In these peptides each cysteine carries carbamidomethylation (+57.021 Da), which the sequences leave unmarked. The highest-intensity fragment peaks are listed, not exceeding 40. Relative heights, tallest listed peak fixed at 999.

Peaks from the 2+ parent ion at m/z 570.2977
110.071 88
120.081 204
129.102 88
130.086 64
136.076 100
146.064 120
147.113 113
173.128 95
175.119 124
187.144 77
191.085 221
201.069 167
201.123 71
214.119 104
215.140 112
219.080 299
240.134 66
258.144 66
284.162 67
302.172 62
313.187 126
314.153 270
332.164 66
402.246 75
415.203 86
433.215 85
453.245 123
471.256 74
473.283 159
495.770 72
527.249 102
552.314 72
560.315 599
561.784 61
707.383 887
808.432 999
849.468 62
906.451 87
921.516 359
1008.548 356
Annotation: 175.119: y1 +R | 402.246: y3 +IN | 473.283: y4 +A | 560.315: y5 +S | 707.383: y6 +F | 808.432: y7 +T | 921.516: y8 +L | 1008.548: y9 +S | 219.080: b2 +MS | 332.164: b3 +L | 433.215: b4 +T | 495.770: y9-H2O^2 | 201.069: b2-H2O | 314.153: b3-H2O | 415.203: b4-H2O | 191.085: a2 | 561.784: precursor-NH3^2 | 173.128: int SL-CO | 187.144: int LT-CO | 201.123: int SL | 215.140: int LT | 284.162: int SLT-H2O | 302.172: int SLT | 120.081: immonium F
Candidate peptides:
#1 MSLTFSAINR: 0.99
PTMs: none | Molecular formula: C49H82N14O15S | Precursor error: +0.3 ppm | Matched intensity: 79% | Bonds covered: 8 of 9 | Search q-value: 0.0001 | Order not shown by the fragments: I8-N9

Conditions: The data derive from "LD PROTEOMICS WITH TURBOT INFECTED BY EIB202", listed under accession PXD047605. Organism: Scophthalmus maximus. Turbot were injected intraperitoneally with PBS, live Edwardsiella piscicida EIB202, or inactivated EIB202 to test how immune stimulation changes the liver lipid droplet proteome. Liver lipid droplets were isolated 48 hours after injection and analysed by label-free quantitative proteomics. Sample conditions: material: liver lipid droplets; time: 48 hours post-injection; treatment: PBS injection (control). The proteins underwent trypsin digestion. Precursors were fragmented using HCD; instrument: Q Exactive HF.